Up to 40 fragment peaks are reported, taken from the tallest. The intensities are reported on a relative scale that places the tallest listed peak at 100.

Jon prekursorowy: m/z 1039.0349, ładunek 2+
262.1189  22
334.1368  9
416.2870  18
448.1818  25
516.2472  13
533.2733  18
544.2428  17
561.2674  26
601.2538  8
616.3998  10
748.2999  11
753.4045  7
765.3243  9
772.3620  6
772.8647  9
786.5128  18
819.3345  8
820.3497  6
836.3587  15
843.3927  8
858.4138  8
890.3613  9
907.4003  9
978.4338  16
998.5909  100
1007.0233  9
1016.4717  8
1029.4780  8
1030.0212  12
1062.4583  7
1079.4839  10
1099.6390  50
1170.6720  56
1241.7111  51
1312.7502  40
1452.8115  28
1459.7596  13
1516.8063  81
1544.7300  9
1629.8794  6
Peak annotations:
- y4, 416.2870
- y6 +TV, 616.3998
- y8 +GL, 786.5128
- y10 +PD, 998.5909
- y11 +T, 1099.6390
- y12 +A, 1170.6720
- y13 +A, 1241.7111
- y14 +A, 1312.7502
- y16 +GM(ox), 1516.8063
- y17 +I, 1629.8794
- b3 +GEF, 334.1368
- b4 +N, 448.1818
- b5 +I, 561.2674
- b7 +GM(ox), 765.3243
- b8 +A, 836.3587
- b9 +A, 907.4003
- b10 +A, 978.4338
- b11 +T, 1079.4839
- y16-CH4SO, 1452.8115
- b5-NH3, 544.2428
- b6-NH3, 601.2538
- b7-NH3, 748.2999
- b8-CH4SO, 772.3620
- b8-NH3, 819.3345
- b9-NH3, 890.3613
- b11-NH3, 1062.4583
- a5, 533.2733
- precursor-H2O^2, 1030.0212
- int FN, 262.1189
Candidate peptides:
1) GEFNIGM(ox)AAATPDGLTVAVVK (99%)
PTMs: oxidation on M7
Elemental formula: C91H149N23O30S
Theoretical neutral mass: 2076.0561 Da
Precursor error: -0.4 ppm
Matched intensity: 88%
Bonds covered: 11 of 20
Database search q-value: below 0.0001
Taxon: Myxococcus xanthus
Stretches of unproven order: G1-F3, G6-M7, P12-D13, G14-L15, T16-V17, A18-K21

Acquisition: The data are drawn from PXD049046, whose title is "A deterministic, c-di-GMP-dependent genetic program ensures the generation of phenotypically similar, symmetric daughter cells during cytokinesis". Sample from Myxococcus xanthus. Sample conditions: material: cells; treatment: biotin 100 µM and cephalexin 35 µg/ml; time: 4 h; medium: 1% CTT liquid medium; extract: streptavidin enrichment of biotinylated proteins, on-bead tryptic digest. Proteolysis: trypsin. How were the spectra acquired? On Orbitrap Exploris 480, using HCD.